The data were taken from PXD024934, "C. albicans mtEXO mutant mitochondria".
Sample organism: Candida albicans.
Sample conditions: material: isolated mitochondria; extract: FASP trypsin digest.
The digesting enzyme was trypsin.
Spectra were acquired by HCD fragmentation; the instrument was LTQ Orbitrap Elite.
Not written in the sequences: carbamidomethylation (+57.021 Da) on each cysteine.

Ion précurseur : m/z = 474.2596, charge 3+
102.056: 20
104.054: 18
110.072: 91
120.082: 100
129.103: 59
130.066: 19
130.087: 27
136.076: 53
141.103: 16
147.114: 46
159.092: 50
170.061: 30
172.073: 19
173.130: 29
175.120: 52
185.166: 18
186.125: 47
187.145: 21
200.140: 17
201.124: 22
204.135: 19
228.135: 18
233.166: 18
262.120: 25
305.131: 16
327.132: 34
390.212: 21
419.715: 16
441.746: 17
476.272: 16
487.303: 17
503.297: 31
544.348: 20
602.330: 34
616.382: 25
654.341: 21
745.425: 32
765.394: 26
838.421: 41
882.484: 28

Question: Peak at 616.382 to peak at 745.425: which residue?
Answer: gap=129.043; residue=glutamate (E); residue mass=129.043

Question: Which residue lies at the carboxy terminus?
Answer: Arginine (R).

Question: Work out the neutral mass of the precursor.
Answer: Result 1419.757 Da; calc: (m/z − 1.00728) × 3.

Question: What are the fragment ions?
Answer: y1 (175.12); y3 (390.21); y4 (503.30); y5 (616.38); y6 (745.43); y7 (882.48); y7 2+ (441.75); y11 2+ (654.34); int. PND (327.13); immonium E (102.06); immonium H (110.07)

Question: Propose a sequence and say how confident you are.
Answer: IPNDVHEIISQR (confidence 99%)

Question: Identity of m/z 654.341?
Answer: The peak at m/z 654.341 comes from y11 2+, that is, the last 11 residues (PNDVHEIISQR), charge 2+.